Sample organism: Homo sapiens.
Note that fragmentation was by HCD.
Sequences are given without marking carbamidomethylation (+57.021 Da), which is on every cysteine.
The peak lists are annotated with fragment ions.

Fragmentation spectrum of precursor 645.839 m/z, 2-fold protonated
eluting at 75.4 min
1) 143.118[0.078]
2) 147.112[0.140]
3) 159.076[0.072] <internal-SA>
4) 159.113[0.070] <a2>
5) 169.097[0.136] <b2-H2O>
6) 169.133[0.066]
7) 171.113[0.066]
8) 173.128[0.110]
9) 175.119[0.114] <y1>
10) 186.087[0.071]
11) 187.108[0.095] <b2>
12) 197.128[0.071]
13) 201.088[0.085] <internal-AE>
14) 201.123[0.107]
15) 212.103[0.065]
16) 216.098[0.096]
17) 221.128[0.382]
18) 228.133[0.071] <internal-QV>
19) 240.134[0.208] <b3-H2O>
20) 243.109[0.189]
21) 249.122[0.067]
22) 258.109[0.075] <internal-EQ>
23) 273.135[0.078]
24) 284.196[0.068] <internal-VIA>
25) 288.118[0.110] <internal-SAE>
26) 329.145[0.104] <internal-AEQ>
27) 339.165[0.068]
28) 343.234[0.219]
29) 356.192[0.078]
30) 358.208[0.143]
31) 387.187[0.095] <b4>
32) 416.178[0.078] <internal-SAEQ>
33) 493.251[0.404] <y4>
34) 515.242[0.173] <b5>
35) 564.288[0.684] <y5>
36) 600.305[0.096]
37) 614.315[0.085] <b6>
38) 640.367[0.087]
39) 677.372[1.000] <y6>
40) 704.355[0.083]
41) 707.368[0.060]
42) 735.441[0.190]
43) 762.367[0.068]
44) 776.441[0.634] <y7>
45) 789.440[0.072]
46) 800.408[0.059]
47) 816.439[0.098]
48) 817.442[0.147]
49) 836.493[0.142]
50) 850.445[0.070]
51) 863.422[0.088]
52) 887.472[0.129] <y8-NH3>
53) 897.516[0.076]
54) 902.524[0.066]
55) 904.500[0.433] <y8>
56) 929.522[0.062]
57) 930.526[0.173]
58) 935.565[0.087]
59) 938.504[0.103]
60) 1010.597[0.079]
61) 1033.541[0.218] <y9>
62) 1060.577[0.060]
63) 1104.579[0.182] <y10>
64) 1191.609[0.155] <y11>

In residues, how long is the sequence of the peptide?
12 residues in total.

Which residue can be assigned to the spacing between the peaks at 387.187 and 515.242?
The observed gap, 128.055, agrees with the residue mass of glutamine (Q), 128.059.

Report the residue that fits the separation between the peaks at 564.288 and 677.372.
Peak-to-peak difference 113.084; matches leucine or isoleucine (L/I), residue mass 113.084.

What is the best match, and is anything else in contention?
#1 VSAEQVIAGFNR, 90%

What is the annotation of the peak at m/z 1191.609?
The annotation at m/z 1191.609 is y11, which stands for the last 11 residues (SAEQVIAGFNR), charge 1+.

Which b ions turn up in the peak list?
b2, b4, b5 and b6.

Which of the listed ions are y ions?
y1, y4, y5, y6, y7, y8, y9, y10 and y11.